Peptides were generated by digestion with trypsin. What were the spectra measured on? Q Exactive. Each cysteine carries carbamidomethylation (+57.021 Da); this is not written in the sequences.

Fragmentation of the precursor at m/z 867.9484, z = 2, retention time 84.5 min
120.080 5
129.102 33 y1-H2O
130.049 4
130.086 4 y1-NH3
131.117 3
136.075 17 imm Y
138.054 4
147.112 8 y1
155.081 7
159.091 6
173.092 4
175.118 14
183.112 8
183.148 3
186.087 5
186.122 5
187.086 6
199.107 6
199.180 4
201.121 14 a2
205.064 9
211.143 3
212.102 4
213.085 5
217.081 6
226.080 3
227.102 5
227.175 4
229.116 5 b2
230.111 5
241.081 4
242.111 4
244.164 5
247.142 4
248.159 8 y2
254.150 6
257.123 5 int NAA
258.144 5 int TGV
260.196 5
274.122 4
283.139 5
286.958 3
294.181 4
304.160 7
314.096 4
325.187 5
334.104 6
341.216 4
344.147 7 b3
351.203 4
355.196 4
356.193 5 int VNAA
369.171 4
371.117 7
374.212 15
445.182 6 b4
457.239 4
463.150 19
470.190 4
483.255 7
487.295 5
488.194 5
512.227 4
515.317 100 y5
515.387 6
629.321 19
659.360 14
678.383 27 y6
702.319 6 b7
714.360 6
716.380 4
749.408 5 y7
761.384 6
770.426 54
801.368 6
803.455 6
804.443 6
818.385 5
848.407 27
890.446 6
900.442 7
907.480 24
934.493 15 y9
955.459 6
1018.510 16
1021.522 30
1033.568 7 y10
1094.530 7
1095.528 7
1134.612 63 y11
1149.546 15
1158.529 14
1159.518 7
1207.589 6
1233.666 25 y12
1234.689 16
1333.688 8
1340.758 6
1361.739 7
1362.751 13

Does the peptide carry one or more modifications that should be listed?
No, nothing to report.

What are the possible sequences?
LDDTGVTVNAAYPGITK (confidence 0.99)

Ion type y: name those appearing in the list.
y1, y2, y5, y6, y7, y9, y10, y11 and y12.

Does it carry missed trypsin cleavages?
None present.